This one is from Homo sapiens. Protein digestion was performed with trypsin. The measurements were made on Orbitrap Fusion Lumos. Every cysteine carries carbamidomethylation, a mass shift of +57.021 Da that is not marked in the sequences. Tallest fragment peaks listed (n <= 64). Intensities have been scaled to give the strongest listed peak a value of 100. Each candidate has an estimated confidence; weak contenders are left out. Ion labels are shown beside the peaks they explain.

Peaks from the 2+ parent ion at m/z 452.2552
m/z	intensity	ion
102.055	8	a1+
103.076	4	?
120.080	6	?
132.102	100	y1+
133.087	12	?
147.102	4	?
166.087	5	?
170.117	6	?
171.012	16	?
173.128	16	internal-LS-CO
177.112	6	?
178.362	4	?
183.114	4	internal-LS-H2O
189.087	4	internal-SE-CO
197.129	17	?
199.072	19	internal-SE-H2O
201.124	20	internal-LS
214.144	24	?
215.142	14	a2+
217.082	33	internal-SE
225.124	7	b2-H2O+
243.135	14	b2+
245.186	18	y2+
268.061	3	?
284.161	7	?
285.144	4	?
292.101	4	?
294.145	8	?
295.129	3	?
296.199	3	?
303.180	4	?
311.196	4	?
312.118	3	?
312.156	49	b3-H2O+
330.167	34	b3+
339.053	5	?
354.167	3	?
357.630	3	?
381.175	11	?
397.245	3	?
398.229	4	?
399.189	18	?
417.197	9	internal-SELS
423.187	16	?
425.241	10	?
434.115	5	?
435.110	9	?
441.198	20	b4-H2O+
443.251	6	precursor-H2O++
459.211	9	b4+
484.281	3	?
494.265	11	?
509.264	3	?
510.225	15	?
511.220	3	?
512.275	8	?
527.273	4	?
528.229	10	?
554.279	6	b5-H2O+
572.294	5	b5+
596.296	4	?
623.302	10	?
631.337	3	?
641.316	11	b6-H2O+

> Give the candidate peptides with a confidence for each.
ELSELSLL (confident, 99%)

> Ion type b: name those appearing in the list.
b2, b3, b4 and b5.

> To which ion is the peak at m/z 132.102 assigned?
The annotation at m/z 132.102 is y1+, which stands for the last residue (L), charge 1+.

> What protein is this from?
Prostatic acid phosphatase (ACP3, P15309), residues 237 to 244.